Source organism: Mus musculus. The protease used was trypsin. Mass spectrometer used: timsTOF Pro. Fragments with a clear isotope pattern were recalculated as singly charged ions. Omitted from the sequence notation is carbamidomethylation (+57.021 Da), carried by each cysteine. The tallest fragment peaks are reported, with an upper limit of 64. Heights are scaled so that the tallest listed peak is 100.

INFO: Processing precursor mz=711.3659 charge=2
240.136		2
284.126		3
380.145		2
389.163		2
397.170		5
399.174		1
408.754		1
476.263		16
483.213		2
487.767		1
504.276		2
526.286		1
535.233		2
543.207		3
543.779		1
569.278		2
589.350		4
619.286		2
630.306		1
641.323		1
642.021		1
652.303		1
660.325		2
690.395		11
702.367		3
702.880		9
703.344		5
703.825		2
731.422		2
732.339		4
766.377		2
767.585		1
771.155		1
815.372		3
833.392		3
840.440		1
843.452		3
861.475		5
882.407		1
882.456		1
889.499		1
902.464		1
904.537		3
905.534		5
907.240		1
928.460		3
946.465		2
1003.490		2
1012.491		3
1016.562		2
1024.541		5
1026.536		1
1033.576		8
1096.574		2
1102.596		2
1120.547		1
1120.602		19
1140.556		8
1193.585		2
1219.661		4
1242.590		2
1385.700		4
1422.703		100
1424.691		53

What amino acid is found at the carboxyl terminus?
The residue is arginine (R).

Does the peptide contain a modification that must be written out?
Yes, the peptide is modified: hydroxyisobutyrylation on K6.

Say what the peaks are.
476.26 y4
589.35 y5
690.40 y6
904.54 y7
1033.58 y8
1120.60 y9
1219.66 y10
389.16 b4
732.34 b6
833.39 b7
946.47 b8
1003.49 b9
1016.56 y8-NH3
1102.60 y9-H2O
284.13 b3-H2O
815.37 b7-H2O
928.46 b8-H2O
702.37 prec-H2O(2+)

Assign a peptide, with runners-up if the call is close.
DSVSEK[hydroxyisobutyryl]TIGLMR
Conf.: 90%
Competing matches: none

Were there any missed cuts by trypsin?
There are none.

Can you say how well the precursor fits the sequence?
Computed m/z 711.3689, giving -4.2 ppm error.

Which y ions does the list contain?
y4, y5, y6, y7, y8, y9 and y10.

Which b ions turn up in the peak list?
b4, b6, b7, b8 and b9.